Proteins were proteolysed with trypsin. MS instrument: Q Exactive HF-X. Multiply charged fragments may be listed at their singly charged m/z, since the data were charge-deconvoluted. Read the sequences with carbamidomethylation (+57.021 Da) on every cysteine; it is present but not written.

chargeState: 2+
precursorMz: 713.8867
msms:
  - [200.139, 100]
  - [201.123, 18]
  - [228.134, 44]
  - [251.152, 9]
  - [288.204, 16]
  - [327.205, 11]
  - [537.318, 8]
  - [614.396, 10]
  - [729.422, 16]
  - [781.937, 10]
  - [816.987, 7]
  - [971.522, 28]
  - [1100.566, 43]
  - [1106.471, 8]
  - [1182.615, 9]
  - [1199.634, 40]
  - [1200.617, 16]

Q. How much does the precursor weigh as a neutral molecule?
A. Neutral mass = 2 × (m/z − 1.00728) = 1425.759 Da.

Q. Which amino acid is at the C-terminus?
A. R, that is, arginine.

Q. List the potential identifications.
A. NIVENQDNLVIR (99%)

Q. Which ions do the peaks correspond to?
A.
mz,ion
288.204,y2
614.396,y5
729.422,y6
971.522,y8
1100.566,y9
1199.634,y10
228.134,b2
327.205,b3
1182.615,y10-NH3
200.139,a2

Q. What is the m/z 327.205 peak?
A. The ion observed at m/z 327.205 is b3. It represents the first 3 residues (NIV), charge 1+.

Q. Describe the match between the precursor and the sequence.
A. Compared with the calculated m/z (713.8861), the error amounts to +0.9 ppm.